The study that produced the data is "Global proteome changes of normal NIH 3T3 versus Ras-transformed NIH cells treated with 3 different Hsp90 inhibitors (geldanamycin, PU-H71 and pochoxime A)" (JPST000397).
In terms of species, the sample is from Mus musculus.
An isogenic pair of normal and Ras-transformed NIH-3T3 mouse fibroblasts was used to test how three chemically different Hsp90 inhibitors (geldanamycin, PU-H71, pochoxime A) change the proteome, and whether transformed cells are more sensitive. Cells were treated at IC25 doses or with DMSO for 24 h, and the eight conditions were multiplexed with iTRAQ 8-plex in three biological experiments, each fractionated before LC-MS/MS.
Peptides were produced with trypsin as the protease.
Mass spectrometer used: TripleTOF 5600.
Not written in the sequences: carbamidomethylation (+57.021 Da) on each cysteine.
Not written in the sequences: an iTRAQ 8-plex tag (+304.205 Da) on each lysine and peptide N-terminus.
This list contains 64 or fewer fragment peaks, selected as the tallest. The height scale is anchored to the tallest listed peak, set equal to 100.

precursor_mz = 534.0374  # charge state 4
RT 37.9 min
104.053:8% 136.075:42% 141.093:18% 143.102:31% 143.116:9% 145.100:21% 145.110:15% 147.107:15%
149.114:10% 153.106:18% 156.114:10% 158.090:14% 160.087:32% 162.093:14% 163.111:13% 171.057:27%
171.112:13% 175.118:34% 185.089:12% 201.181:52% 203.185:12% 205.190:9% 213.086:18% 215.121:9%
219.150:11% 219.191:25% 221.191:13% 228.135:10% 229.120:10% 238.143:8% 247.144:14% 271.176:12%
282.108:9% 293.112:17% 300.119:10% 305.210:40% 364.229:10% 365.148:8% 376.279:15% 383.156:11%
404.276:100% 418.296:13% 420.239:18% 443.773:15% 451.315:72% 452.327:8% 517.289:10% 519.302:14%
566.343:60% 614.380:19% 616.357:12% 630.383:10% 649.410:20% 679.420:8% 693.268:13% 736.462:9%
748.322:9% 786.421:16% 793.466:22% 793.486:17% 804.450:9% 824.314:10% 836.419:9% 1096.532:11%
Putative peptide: VPDSTYEMIGGLDK
Confidence in the match: very strong
Modifications: only the fixed ones | Elemental formula: C80[13C]14H153N21[15N]2O30S | Theoretical neutral mass: 2132.1285 Da | Error: -3.7 ppm | Explained intensity: 40% | Bond coverage: 9 of 13 | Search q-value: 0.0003
What each peak is:
m/z 404.276: b1
m/z 451.315: y1
m/z 566.343: y2
m/z 136.075: imm(Y)
m/z 305.210: intact tag
m/z 793.466: y5
m/z 786.421: b5-H2O
m/z 376.279: a1
m/z 519.302: y7++
m/z 693.268: internal PDSTYE
m/z 616.357: b3
m/z 1096.532: b7
m/z 300.119: internal PDS
m/z 282.108: internal PDS-H2O
m/z 736.462: y4
m/z 804.450: b5
m/z 104.053: imm(M)
m/z 679.420: y3